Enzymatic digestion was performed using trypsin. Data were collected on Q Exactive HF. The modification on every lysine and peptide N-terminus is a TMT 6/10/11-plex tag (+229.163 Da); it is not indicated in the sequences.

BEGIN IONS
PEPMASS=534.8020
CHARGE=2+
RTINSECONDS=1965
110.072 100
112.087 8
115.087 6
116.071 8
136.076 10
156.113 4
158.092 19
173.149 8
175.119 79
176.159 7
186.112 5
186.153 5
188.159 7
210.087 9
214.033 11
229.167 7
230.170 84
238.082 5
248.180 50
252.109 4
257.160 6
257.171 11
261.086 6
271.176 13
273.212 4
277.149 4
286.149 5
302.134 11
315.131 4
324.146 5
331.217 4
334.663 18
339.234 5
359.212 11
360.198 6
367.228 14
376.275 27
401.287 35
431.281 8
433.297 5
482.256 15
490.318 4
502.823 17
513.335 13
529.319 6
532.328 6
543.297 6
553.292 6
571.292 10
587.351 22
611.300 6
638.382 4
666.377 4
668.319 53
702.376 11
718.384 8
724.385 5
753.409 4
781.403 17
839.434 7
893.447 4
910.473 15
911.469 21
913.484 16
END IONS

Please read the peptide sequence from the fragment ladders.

Precursor m/z = 534.8020, charge = 2+, neutral mass = 1067.589 Da.

Starting from water plus a proton (19.018), the y series reads from the C-terminus:
y1 175.119: +156.101 = R
y3 401.287: +226.168 = a gap consistent with L/I + L/I
y(n) 587.351: +186.064 = a gap consistent with W, or A + D, or E + G
y(n) 702.376: +115.025 = D
Delta mass, final y ion to intact peptide (MH+): 366.22 = H with the terminal +229.16

Start at 1.007 (a proton) and follow the b series from the N-terminus:
b1 367.228: +366.221 = H with the terminal +229.16
b2 482.256: +115.028 = D
b(n) 668.319: +186.063 = a gap consistent with W, or A + D, or E + G
b(n) 781.403: +113.084 = L/I
The gap from the last b ion to the whole peptide (MH+, less water) is 269.18, which corresponds to a gap consistent with L/I + R

Given the precursor mass, the b ion at 781.403 and the y ion at 175.119 break bonds that are 113.08 apart: L/I

Result: HD<gap 186.063>LLR, incomplete where a mass is shown. Read L as L or I.

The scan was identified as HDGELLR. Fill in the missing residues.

GE accounts for the 186.063 gap (calc. 186.064).
Its calculated mass is 1067.593 Da, and the precursor gives 1067.589.

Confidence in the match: high
Peak assignments: imm H at 110.072 | tag ion at 230.170 | y1 at 175.119 | b4 at 668.319 | y3 at 401.287 | y5 at 587.351 | y1-NH3 at 158.092 | b4^2+ at 334.663 | b5 at 781.403 | b2 at 482.256 | b1 at 367.228 | y2-NH3 at 271.176 | y6 at 702.376 | imm R-NH3 at 112.087 | a1 at 339.234 | a5 at 753.409